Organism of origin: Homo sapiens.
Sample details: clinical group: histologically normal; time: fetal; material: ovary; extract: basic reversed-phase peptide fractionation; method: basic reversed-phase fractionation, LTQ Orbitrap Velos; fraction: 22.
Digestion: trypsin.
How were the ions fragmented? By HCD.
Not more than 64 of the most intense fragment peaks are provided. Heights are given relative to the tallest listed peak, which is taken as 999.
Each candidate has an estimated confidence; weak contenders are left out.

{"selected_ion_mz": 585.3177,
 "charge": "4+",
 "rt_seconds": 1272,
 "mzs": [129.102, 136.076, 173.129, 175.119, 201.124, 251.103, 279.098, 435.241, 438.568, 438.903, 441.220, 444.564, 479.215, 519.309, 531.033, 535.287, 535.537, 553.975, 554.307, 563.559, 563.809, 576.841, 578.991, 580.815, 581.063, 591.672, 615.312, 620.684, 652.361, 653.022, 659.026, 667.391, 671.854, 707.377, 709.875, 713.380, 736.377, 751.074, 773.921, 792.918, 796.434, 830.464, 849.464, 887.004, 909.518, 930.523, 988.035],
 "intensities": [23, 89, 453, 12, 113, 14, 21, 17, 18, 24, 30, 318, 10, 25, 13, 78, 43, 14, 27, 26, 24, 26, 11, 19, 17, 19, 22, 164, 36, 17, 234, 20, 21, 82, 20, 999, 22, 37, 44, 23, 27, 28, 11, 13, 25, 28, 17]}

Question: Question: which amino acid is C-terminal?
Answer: Arginine [R].

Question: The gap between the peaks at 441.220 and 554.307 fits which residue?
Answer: The gap amounts to 113.087; the matching residue is leucine or isoleucine (L/I) at residue mass 113.084.

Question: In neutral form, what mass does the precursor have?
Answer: Taking the proton mass 1.00728 off the m/z and then multiplying by 4 gives 2337.242 Da.

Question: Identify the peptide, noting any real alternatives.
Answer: SLYDSLIKDHEKLELLHER
Est. probability: 99%
Also possible: none

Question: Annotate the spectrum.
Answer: immonium Y = 136.08, a2 = 173.13, y1 = 175.12, b2 = 201.12, internal YD-CO = 251.10, internal YD = 279.10, y10 3+ = 435.24, y3 = 441.22, b4 = 479.22, y8 2+ = 519.31, y17 4+ = 535.29, y17 4+ 13C = 535.54, y13 3+ = 553.98, y4 = 554.31, y18 4+ = 563.56, y18 4+ 13C = 563.81, precursor-H2O 4+ = 580.82, precursor-NH3 4+ = 581.06, y14 3+ = 591.67, y15 3+ = 620.68, y10 2+ = 652.36, y16 3+ = 659.03, y5 = 667.39, y11 2+ = 709.88, y17 3+ = 713.38, y18 3+ = 751.07, y12 2+ = 773.92, y6 = 796.43, y13 2+ = 830.46, y14 2+ = 887.00, y7 = 909.52, y15 2+ = 930.52, y16 2+ = 988.04